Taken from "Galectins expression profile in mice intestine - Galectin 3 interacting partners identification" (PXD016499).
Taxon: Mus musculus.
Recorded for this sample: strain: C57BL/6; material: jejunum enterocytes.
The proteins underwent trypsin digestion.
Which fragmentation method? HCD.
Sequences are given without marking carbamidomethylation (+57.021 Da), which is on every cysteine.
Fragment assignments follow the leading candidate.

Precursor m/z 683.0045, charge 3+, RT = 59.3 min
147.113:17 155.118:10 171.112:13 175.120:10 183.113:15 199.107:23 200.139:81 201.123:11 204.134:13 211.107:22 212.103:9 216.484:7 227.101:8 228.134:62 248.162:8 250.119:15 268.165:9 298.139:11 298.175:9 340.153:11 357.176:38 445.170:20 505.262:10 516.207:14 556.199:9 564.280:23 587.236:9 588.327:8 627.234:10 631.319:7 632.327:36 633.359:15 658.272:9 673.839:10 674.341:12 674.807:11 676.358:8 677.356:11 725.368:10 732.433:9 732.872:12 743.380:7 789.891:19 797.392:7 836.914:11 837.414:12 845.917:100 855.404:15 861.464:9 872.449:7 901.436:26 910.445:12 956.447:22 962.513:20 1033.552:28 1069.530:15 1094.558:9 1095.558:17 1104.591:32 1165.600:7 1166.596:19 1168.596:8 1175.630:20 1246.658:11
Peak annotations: y1 = 147.113; y2 = 248.162; y4 = 505.262; y5 = 633.359; y6 = 732.433; y7 = 861.464; y8 = 962.513; y9 = 1033.552; y10 = 1104.591; y11 = 1175.630; y11(2+) = 588.327; y12 = 1246.658; y13(2+) = 732.872; y14(2+) = 797.392; y15(2+) = 845.917; y15(3+) = 564.280; y16(2+) = 910.445; b2 = 228.134; b3 = 357.176; y15-H2O(2+) = 836.914; y15-NH3(2+) = 837.414; y16-H2O(2+) = 901.436; b2-NH3 = 211.107; b3-NH3 = 340.153; a2 = 200.139; int(EP-CO) = 199.107; int(EP) = 227.101; int(PEW[+31.9898]) = 445.170; int(PEW[+31.9898]A) = 516.207
Putative IDs:
1. NLEPEW[+31.9898]AAAATEVKEQTK, 90%
Calculated mass: 2045.9906 Da | Intensity explained: 61% | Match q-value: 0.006 | Stretches of unproven order: N1-L2, E15-Q16